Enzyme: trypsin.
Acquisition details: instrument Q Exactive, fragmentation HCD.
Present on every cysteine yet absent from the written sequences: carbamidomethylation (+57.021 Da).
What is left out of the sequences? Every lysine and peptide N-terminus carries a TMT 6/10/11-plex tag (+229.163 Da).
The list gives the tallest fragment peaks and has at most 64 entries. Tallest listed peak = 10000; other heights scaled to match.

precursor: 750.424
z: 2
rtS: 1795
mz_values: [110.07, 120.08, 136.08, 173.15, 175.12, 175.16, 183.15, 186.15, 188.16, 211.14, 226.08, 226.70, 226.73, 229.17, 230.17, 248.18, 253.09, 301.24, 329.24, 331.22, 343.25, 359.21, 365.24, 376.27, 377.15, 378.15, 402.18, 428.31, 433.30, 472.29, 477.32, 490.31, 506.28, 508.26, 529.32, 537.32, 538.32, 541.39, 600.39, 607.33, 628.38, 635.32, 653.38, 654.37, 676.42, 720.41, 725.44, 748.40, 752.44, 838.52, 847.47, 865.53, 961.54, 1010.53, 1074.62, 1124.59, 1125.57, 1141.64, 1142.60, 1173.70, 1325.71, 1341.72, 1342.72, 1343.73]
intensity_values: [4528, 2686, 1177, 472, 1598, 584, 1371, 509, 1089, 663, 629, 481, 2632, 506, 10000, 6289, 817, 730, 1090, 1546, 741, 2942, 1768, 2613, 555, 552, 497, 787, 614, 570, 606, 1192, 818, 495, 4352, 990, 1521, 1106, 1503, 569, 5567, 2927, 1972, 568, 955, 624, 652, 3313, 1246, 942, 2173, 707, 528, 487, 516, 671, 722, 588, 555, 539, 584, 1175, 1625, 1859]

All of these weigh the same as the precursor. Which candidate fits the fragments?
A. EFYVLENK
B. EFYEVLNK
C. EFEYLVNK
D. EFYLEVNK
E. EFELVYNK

It's E: EFELVYNK. Ion types: b and y; matched: 7 for A, 7 for B, 9 for C, 7 for D and 13 for E.

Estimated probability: 99%
Peak labels: 120.08 = imm. F, 136.08 = imm. Y, 230.17 = cleaved tag, 331.22 = a1, 359.21 = b1, 376.27 = y1, 490.31 = y2, 506.28 = b2, 607.33 = a3, 635.32 = b3, 653.38 = y3, 720.41 = a4, 748.40 = b4, 752.44 = y4, 847.47 = b5, 865.53 = y5, 1010.53 = b6, 1124.59 = b7, 1141.64 = y7